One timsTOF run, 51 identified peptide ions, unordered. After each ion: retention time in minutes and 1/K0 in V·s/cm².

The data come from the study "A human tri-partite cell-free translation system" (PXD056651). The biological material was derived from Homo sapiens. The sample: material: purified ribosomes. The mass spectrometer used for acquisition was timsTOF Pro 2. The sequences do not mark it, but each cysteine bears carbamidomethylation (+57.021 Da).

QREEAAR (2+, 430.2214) RT 0.7 min; 1/K0 = 0.774
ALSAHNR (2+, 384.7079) RT 5.3 min; 1/K0 = 0.747
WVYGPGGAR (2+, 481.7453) RT 38.3 min; 1/K0 = 0.798
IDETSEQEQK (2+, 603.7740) RT 9.9 min; 1/K0 = 0.875
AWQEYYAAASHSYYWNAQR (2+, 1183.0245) RT 71.1 min; 1/K0 = 1.307
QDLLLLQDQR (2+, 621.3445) RT 66.3 min; 1/K0 = 0.931
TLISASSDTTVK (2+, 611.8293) RT 37.1 min; 1/K0 = 0.891
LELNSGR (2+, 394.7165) RT 20.4 min; 1/K0 = 0.735
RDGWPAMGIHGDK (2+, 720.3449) RT 36.1 min; 1/K0 = 0.972
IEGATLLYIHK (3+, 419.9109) RT 59.0 min; 1/K0 = 0.753
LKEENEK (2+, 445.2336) RT 3.0 min; 1/K0 = 0.767
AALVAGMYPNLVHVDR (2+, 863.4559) RT 74.6 min; 1/K0 = 1.126
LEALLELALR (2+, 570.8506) RT 98.5 min; 1/K0 = 0.877
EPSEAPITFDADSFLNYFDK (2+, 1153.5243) RT 104.7 min; 1/K0 = 1.244
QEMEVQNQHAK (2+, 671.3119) RT 9.9 min; 1/K0 = 0.962
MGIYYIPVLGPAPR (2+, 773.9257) RT 100.6 min; 1/K0 = 1.015
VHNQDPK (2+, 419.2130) RT 0.4 min; 1/K0 = 0.762
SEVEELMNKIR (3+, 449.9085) RT 45.3 min; 1/K0 = 0.746
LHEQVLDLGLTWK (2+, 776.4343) RT 80.6 min; 1/K0 = 1.060
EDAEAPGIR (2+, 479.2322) RT 21.9 min; 1/K0 = 0.816
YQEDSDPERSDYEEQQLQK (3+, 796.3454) RT 30.6 min; 1/K0 = 0.900
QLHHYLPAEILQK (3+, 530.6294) RT 50.8 min; 1/K0 = 0.804
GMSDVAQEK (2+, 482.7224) RT 15.7 min; 1/K0 = 0.805
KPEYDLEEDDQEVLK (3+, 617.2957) RT 50.0 min; 1/K0 = 0.876
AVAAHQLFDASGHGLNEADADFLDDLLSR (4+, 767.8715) RT 102.5 min; 1/K0 = 0.871
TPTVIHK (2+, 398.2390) RT 12.5 min; 1/K0 = 0.741
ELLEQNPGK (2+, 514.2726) RT 26.3 min; 1/K0 = 0.831
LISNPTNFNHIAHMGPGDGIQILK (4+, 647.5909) RT 77.9 min; 1/K0 = 0.913
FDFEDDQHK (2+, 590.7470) RT 29.5 min; 1/K0 = 0.875
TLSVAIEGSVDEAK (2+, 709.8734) RT 58.3 min; 1/K0 = 0.995
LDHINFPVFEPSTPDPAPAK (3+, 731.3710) RT 83.7 min; 1/K0 = 0.878
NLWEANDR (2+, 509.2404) RT 35.7 min; 1/K0 = 0.833
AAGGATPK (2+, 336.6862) RT 5.4 min; 1/K0 = 0.679
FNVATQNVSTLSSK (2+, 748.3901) RT 51.6 min; 1/K0 = 1.001
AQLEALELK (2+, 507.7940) RT 57.7 min; 1/K0 = 0.859
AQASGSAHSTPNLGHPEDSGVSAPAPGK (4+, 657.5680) RT 32.2 min; 1/K0 = 0.901
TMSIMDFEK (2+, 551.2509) RT 68.6 min; 1/K0 = 0.860
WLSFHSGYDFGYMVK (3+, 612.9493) RT 85.5 min; 1/K0 = 0.838
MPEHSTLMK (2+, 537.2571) RT 19.8 min; 1/K0 = 0.844
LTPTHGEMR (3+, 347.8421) RT 12.2 min; 1/K0 = 0.725
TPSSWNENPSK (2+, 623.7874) RT 21.6 min; 1/K0 = 0.890
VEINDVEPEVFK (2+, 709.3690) RT 71.2 min; 1/K0 = 0.998
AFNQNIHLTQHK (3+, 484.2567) RT 24.4 min; 1/K0 = 0.755
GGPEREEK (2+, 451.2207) RT 1.9 min; 1/K0 = 0.776
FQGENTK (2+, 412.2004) RT 9.1 min; 1/K0 = 0.756
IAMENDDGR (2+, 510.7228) RT 16.9 min; 1/K0 = 0.800
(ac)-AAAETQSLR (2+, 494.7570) RT 35.1 min; 1/K0 = 0.843
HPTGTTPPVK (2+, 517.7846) RT 11.6 min; 1/K0 = 0.856
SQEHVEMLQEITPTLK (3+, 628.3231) RT 69.8 min; 1/K0 = 0.873
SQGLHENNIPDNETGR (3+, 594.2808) RT 22.7 min; 1/K0 = 0.831
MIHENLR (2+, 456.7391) RT 16.9 min; 1/K0 = 0.821